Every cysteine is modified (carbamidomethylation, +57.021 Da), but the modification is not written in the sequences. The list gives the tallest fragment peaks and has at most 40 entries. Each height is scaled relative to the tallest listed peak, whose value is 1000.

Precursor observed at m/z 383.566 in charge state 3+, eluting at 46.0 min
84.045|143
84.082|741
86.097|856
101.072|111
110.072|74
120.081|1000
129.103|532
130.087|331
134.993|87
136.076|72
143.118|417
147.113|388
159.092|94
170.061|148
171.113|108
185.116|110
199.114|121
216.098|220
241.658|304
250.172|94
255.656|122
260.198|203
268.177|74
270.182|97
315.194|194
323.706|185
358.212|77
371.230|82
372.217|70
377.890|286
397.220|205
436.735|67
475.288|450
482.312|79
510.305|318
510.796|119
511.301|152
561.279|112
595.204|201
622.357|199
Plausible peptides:
1. KRELFSQIK	99%
Modified residues: none | Calculated mass: 1147.6713 Da | Explained intensity: 73% | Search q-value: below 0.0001 | Source protein: Thiol S-methyltransferase TMT1B (Tmt1b, Q9DD20) | Species: Mus musculus | Residues whose order the peaks leave open: R2-L4, S6-Q7
Peak annotations: 147.113 y1 +K | 260.198 y2 +I | 475.288 y4 +SQ | 622.357 y5 +F | 510.796 y8^2+ +REL | 129.103 y1-H2O | 130.087 y1-NH3 | 371.230 y3-NH3 | 268.177 b2-NH3 | 397.220 b3-NH3 | 199.114 b3-NH3^2+ | 510.305 b4-NH3 | 255.656 b4-NH3^2+ | 372.217 b6-H2O^2+ | 436.735 b7-NH3^2+ | 377.890 prec-NH3^3+ | 216.098 SQ internal | 84.045 Imm-E-H2O | 84.082 Imm-K-NH3 | 86.097 Imm-L/I | 101.072 Imm-Q | 120.081 Imm-F | 511.301 y8^2+ isotope

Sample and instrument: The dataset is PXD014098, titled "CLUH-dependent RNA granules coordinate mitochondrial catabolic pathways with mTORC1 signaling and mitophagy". The sample analysed here came from Mus musculus. Digest: trypsin. The instrument in this experiment was Q Exactive; ions were fragmented by HCD.